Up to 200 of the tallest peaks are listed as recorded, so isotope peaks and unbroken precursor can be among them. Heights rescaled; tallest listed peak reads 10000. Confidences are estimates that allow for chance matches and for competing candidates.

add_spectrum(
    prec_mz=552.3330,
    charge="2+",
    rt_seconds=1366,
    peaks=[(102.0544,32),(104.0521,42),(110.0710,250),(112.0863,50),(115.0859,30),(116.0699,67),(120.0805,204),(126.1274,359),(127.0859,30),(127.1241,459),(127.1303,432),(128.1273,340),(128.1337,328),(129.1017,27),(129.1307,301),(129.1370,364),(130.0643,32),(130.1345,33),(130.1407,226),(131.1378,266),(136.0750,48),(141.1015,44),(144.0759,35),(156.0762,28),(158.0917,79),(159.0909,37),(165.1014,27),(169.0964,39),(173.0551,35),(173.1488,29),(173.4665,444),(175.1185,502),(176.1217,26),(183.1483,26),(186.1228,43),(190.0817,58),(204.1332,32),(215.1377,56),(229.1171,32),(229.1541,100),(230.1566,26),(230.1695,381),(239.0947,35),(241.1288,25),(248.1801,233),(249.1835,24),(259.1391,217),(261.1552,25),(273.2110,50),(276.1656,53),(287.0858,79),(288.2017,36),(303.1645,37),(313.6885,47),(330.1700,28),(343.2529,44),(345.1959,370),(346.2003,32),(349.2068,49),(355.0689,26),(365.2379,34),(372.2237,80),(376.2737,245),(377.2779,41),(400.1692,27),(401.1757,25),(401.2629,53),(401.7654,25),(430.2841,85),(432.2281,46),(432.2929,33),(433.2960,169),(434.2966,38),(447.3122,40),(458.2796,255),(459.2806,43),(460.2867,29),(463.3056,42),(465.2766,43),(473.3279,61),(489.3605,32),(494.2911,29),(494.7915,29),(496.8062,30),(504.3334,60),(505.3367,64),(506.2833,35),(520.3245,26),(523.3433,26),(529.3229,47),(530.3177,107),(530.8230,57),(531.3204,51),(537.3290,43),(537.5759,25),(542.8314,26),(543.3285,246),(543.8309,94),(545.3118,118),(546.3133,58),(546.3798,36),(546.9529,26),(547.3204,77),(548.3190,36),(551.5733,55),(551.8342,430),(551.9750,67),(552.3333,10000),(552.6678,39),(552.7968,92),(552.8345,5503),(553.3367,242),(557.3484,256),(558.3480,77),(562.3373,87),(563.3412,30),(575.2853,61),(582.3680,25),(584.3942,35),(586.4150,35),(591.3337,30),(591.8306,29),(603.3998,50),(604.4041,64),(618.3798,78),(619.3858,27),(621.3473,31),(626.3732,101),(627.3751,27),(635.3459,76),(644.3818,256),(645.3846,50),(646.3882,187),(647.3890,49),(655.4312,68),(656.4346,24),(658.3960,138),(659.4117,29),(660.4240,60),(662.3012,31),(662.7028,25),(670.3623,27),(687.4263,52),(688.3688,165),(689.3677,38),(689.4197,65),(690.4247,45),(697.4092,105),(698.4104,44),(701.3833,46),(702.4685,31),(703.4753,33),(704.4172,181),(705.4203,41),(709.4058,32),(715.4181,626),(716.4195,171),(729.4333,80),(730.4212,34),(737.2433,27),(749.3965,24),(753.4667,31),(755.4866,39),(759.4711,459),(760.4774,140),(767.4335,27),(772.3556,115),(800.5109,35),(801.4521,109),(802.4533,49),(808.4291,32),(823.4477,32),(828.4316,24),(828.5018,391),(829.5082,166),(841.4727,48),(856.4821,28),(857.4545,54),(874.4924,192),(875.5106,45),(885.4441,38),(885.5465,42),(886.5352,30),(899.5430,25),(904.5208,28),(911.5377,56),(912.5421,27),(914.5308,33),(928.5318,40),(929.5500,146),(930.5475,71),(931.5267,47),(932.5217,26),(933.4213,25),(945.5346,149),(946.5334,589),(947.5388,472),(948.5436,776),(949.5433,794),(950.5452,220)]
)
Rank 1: (tmt)-DIVSALTR
Confidence in the match: very high, 99%
Mods: a TMT 6/10/11-plex tag on the N-terminus
Molecular formula: C45[13C]4H87N12[15N]O15
Explained intensity: 69%
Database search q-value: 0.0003
Species: Chaetomium thermophilum
Observed mass: 1102.651 Da
Order not shown by the fragments: none
Annotated peaks: 552.3333 parent^2, 552.8345 parent^2 isotope, 715.4181 b5, 175.1185 y1, 127.1241 reporter ion, 759.4711 y7, 127.1303 reporter ion, 828.5018 b6, 230.1695 whole tag, 345.1959 b1, 129.1370 reporter ion, 126.1274 reporter ion, 128.1273 reporter ion, 128.1337 reporter ion, 129.1307 reporter ion, 131.1378 reporter ion, 644.3818 b4, 557.3484 b3, 458.2796 b2, 543.3285 parent-H2O^2, 553.3367 parent^2 2nd isotope, 130.1407 reporter ion, 259.1391 y2-NH3, 646.3882 y6, 716.4195 b5 isotope, 829.5082 b6 isotope, 929.5500 b7, 760.4774 y7 isotope, 697.4092 b5-H2O, 626.3732 b4-H2O, 543.8309 parent-H2O^2 isotope, 430.2841 a2, 372.2237 y3-NH3, 158.0917 y1-NH3, 558.3480 b3 isotope, 547.3204 y5, 930.5475 b7 isotope, 911.5377 b7-H2O, 276.1656 y2, 687.4263 a5, 645.3846 b4 isotope, 112.0863 imm. R-NH3, 647.3890 y6 isotope, 698.4104 b5-H2O isotope, 459.2806 b2 isotope, 548.3190 y5 isotope, 800.5109 a6, 130.1345 reporter ion, 346.2003 b1 isotope, 627.3751 b4-H2O isotope, 912.5421 b7-H2O isotope, 176.1217 y1 isotope

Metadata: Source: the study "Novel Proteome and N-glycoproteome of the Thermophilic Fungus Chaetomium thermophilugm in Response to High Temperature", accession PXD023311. Sample from Thermochaetoides thermophila. Experimental condition: strain: CGMCC 3.17990; material: mycelium; medium: CCM medium; time: 3 days growth; temperature: 30, 50 and 55 °C mixed in one TMT set; fraction: 1. Proteins were proteolysed with trypsin. Measured on Q Exactive Plus (HCD).